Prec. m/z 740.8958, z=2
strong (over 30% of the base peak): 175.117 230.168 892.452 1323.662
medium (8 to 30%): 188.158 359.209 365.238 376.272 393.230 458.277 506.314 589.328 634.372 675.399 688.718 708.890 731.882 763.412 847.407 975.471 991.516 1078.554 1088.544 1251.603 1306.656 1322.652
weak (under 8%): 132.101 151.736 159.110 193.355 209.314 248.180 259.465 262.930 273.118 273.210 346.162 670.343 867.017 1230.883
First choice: (tmt)-YLQEEVSIDR
How sure: almost certain
Other contenders: -
Formula: C62[13C]4H106N15[15N]O22
Backbone bonds with an ion: 8 of 9
Observed mass: 1479.777 Da
Residues whose order the peaks leave open: I8-D9
Identified fragments:
175.117 y1
589.328 y5
847.407 y7
975.471 y8
1088.544 y9
393.230 b1
506.314 b2
634.372 b3
763.412 b4
892.452 b5
991.516 b6
1078.554 b7
1306.656 b9
273.118 y2-NH3
365.238 a1
731.882 prec-H2O²⁺
230.168 cleaved tag

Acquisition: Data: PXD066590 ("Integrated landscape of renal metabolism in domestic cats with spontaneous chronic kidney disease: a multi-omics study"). organism=Felis catus. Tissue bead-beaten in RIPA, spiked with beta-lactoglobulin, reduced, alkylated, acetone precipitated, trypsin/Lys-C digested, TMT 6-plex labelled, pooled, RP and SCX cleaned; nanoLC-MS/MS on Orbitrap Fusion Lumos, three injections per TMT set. Conditions of this sample: material: kidney cortex. The enzyme used for digestion was trypsin. Spectrometer: Orbitrap Fusion Lumos.